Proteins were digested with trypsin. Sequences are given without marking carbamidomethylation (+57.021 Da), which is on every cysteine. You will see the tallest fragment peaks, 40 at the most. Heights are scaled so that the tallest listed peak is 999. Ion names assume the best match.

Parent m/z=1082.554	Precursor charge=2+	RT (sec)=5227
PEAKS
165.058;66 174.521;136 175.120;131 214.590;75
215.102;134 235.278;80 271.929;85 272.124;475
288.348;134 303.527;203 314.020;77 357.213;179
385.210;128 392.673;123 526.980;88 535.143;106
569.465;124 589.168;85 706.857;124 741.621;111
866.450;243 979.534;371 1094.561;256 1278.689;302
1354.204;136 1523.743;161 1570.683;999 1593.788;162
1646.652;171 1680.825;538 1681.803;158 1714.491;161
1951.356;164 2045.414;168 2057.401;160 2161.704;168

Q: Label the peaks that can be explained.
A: 175.120 y1; 215.102 b2; 272.124 b3; 357.213 a4; 385.210 b4; 866.450 y8; 979.534 y9; 1094.561 y10; 1278.689 y12; 1593.788 y15; 1680.825 y16

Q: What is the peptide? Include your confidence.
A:
1) DVGIVSAEDALDLGFSGVMLR	99%

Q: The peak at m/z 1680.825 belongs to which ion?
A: The signal at m/z 1680.825 is annotated y16: the last 16 residues (SAEDALDLGFSGVMLR), charge 1+.

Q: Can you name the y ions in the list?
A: y1, y8, y9, y10, y12, y15 and y16.

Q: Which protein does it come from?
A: Complex I-49kD (A0A5K4FC35), residues 271 to 291 (shared; other genes: 2).

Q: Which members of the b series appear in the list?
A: b2, b3 and b4.